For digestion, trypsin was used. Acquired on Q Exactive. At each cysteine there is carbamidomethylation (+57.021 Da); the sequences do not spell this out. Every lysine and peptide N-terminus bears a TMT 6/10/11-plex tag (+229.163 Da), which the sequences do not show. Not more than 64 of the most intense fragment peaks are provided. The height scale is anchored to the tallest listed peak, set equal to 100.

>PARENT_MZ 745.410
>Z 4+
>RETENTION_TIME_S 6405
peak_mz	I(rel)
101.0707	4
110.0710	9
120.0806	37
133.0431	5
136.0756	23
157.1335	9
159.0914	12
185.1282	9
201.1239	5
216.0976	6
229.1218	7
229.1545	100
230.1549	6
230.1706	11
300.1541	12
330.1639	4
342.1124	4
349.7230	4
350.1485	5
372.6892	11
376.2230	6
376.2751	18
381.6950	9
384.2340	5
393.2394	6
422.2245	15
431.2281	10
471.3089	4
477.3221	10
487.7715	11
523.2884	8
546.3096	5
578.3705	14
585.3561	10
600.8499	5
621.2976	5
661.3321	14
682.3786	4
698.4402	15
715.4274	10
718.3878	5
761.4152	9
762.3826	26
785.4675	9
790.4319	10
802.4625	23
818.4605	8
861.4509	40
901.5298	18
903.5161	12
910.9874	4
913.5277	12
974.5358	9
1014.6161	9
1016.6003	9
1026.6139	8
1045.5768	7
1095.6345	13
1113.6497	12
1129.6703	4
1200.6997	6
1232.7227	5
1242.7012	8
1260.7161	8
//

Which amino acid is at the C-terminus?
Lysine, K.

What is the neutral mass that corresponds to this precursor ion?
The expression (m/z − 1.00728) × 4 evaluates to 2977.611 Da.

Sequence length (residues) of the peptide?
23 residues long.

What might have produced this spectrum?
STQDTVIALDALSAYWIVSHTTK
Match probability: 99%

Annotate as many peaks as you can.
861.4509 b(6), 762.3826 b(5), 802.4625 y(5), 136.0756 Imm-Y, 901.5298 y(6), 376.2751 y(1), 578.3705 y(3), 661.3321 b(4), 300.1541 internal ALD, 159.0914 Imm-W, 230.1706 whole tag, 477.3221 y(2), 715.4274 y(4), 761.4152 y(11)^2, 974.5358 b(7), 1014.6161 y(7), 110.0710 Imm-H, 1045.5768 b(8), 1200.6997 y(8), 600.8499 y(8)^2, 546.3096 b(3), 101.0707 Imm-Q, 910.9874 y(14)^2, 682.3786 y(9)^2

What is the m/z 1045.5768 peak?
Peak at m/z 1045.5768, assigned b(8): the first 8 residues (STQDTVIA), charge 1+.